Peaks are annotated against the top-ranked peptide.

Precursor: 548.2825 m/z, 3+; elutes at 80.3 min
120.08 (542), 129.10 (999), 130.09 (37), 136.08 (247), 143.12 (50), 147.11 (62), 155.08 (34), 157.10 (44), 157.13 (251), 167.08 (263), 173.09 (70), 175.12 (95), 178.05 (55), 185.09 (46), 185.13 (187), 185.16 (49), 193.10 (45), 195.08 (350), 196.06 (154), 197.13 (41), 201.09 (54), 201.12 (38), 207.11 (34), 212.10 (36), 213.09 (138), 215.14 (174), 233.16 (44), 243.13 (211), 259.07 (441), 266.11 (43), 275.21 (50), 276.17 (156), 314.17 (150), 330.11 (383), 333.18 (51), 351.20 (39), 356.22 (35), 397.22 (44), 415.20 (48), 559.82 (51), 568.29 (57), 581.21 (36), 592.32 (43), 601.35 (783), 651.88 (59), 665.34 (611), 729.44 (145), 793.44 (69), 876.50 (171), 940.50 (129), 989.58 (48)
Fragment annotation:
175.12,y1
568.29,y4
665.34,y5
333.18,y5^2+
793.44,y6
397.22,y6^2+
940.50,y7
601.35,y5-64
729.44,y6-64
876.50,y7-64
213.09,b2-64
259.07,b2-18
330.11,b3-18
314.17,int(AIE)
356.22,int(IEL)
120.08,F immonium
Proposed sequence: EM[+15.9949]AIELFKPFVM[+15.9949]R [fairly confident, 90%]
Mods: oxidation on M2 and oxidation on M12 | Theoretical neutral mass: 1641.8259 Da | Error: -0.1 ppm | Share of listed intensity explained: 48% | Bonds covered: 5 of 12 | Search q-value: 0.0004 | Taxon: Streptococcus mutans | Observed mass: 1641.826 Da | Stretches of unproven order: E1-L6, F10-M12

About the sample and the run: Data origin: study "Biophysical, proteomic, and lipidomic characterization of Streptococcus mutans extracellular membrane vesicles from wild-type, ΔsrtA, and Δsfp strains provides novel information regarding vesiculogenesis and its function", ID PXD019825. Species sampled: Streptococcus mutans serotype C. The sample: material: cytoplasmic membrane; medium: Terleckyj defined medium; genotype: srtA deletion. Peptides were generated by digestion with trypsin. For these measurements the instrument was Q Exactive HF.